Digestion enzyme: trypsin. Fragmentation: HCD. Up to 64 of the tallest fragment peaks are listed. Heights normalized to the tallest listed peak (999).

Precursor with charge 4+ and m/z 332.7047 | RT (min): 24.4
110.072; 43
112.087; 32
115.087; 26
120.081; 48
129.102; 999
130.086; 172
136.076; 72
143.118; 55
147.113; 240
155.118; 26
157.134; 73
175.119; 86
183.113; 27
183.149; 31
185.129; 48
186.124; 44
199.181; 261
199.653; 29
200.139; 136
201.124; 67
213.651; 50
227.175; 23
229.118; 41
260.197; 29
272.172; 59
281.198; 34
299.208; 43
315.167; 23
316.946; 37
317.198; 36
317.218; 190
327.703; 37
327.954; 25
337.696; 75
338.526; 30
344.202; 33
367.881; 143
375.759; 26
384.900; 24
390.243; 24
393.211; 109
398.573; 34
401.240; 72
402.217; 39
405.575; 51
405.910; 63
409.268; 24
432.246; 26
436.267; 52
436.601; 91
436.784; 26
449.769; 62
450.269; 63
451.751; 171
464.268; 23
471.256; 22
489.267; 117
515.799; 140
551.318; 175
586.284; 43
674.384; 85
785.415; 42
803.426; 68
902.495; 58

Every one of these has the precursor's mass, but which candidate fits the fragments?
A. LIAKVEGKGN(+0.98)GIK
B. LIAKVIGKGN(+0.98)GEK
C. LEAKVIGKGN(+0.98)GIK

Option A, LIAKVEGKGN(+0.98)GIK. How many b and y ions does each candidate match? 17 for A, 11 for B and 8 for C.

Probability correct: 0.99
Fragment assignments:
147.113: y1
260.197: y2
317.218: y3
432.246: y4
489.267: y5
674.384: y7
337.696: y7²⁺
803.426: y8
402.217: y8²⁺
902.495: y9
451.751: y9²⁺
515.799: y10²⁺
344.202: y10³⁺
551.318: y11²⁺
367.881: y11³⁺
405.575: y12³⁺
227.175: b2
129.102: y1-H2O
130.086: y1-NH3
299.208: y3-H2O
785.415: y8-H2O
393.211: y8-H2O²⁺
199.181: a2
157.134: internal IA-CO
185.129: internal IA
186.124: internal GK
200.139: internal AK
201.124: internal VE-CO
229.118: internal VE
315.167: internal EGK
405.910: y12³⁺ iso1